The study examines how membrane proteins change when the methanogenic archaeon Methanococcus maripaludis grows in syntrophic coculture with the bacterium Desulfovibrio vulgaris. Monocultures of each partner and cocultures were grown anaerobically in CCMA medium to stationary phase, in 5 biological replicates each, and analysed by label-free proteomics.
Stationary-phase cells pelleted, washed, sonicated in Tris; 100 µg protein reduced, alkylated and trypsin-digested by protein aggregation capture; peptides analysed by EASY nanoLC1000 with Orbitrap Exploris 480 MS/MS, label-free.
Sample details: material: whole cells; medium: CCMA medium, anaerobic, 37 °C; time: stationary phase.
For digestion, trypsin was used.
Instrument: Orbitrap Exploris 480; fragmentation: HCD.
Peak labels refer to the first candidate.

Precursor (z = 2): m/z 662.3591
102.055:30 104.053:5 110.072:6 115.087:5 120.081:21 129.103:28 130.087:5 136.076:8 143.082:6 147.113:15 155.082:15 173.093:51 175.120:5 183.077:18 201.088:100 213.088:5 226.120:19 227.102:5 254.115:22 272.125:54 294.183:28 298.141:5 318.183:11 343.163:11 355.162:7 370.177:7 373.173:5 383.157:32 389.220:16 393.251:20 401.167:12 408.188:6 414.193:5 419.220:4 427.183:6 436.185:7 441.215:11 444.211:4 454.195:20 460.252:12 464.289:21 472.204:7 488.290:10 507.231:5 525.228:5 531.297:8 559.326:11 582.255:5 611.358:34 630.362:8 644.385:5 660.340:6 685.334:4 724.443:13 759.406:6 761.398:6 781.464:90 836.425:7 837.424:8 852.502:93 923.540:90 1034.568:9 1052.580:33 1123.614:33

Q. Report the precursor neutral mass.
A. Neutral mass = 2 × (m/z − 1.00728) = 1322.704 Da.

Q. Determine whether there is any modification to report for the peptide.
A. Modifications to report: none.

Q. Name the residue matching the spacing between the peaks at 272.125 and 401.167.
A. The step is 129.042; glutamate (E) has residue mass 129.043 and matches it.

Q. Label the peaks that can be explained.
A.
a1+ 102.055
internal AA-CO 115.087
immonium F 120.081
y1-H2O+ 129.103
y1-NH3+ 130.087
internal AA 143.082
y1+ 147.113
a2+ 173.093
b2-H2O+ 183.077
b2+ 201.088
b3-H2O+ 254.115
b3+ 272.125
y2+ 294.183
internal GLF 318.183
internal AAEA 343.163
a4+ 373.173
b4-H2O+ 383.157
internal AGLF 389.220
y3+ 393.251
b4+ 401.167
a5+ 444.211
b5-H2O+ 454.195
y4+ 464.289
b5+ 472.204
b6-H2O+ 525.228
b7-H2O+ 582.255
y5+ 611.358
y6+ 724.443
y7+ 781.464
y8+ 852.502
y9+ 923.540
y10-H2O+ 1034.568
y10+ 1052.580
y11+ 1123.614

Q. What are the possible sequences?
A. EAAEAAGLFAVFK
Posterior probability: 99%

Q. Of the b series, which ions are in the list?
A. b2, b3, b4 and b5.